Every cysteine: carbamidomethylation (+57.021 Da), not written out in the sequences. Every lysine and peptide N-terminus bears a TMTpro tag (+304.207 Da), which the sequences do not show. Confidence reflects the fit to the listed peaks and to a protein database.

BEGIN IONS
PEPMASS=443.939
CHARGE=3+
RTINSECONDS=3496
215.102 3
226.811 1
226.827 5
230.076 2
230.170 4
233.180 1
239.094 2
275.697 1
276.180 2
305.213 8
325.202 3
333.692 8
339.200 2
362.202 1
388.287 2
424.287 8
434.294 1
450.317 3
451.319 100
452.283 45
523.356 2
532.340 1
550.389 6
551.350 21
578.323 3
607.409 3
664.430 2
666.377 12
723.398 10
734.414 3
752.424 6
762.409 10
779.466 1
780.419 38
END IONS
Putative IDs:
1. FVDGGVK, probability 99%
Mods: only the fixed ones
Intensity explained: 86%
Backbone bonds with an ion: 6 of 6
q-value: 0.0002
Precursor neutral mass: 1328.795 Da
Order not shown by the fragments: none
Matched peaks:
internal VD 215.102
internal DGG 230.076
y2++ 275.697
whole tag 305.213
a1+ 424.287
y1-NH3+ 434.294
y1+ 451.319
b1+ 452.283
a2+ 523.356
y2+ 550.389
b2+ 551.350
y3+ 607.409
y4+ 664.430
b3+ 666.377
b4+ 723.398
a5+ 752.424
b5-H2O+ 762.409
b5+ 780.419

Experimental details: Source organism: Bdellovibrio bacteriovorus HD100. Sample conditions: strain: HD100 and K-12 MG1655; material: cell pellet; genotype: wild type; medium: Ca/HEPES buffer. The digesting enzyme was trypsin. Acquisition instrument: Orbitrap Fusion Lumos.